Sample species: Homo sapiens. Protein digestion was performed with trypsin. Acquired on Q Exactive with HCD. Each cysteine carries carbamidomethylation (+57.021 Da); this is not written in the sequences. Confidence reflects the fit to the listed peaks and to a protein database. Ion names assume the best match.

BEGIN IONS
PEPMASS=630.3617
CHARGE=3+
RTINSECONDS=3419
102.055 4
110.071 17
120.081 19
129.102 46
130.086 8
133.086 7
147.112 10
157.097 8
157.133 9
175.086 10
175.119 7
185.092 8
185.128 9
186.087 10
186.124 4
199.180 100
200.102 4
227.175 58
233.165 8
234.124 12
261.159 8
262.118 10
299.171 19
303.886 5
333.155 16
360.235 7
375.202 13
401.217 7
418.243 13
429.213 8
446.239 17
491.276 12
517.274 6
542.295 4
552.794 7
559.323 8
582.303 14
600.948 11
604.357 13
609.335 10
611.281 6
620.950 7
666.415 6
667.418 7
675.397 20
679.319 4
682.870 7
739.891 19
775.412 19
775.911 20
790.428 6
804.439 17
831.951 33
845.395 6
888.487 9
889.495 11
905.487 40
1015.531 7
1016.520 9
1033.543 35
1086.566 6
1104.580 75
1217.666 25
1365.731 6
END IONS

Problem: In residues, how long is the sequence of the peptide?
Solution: The peptide has 17 residues.

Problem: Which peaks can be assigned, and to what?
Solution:
m/z 147.112: y1
m/z 360.235: y3
m/z 491.276: y4
m/z 604.357: y5
m/z 675.397: y6
m/z 804.439: y7
m/z 905.487: y8
m/z 1033.543: y9
m/z 517.274: y9++
m/z 1104.580: y10
m/z 552.794: y10++
m/z 1217.666: y11
m/z 609.335: y11++
m/z 682.870: y12++
m/z 739.891: y13++
m/z 775.412: y14++
m/z 831.951: y15++
m/z 888.487: y16++
m/z 227.175: b2
m/z 129.102: y1-H2O
m/z 130.086: y1-NH3
m/z 186.124: y2-H2O
m/z 1015.531: y9-H2O
m/z 1016.520: y9-NH3
m/z 1086.566: y10-H2O
m/z 199.180: a2
m/z 157.133: internal LA-CO
m/z 185.128: internal LA
m/z 186.087: internal AN
m/z 200.102: internal AQ
m/z 233.165: internal FL-CO
m/z 234.124: internal NF-CO
m/z 261.159: internal FL
m/z 262.118: internal NF
m/z 299.171: internal LAN
m/z 333.155: internal ANF
m/z 375.202: internal NFL
m/z 446.239: internal LANF
m/z 102.055: immonium E
m/z 120.081: immonium F
m/z 775.911: y14++ isotope

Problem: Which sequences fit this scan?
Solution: {"ILLANFLAQTEALMRGK": "firm, 99%"}

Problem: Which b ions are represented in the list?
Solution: b2.

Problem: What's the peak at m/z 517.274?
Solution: The signal at m/z 517.274 is annotated y9++: the last 9 residues (QTEALMRGK), charge 2+.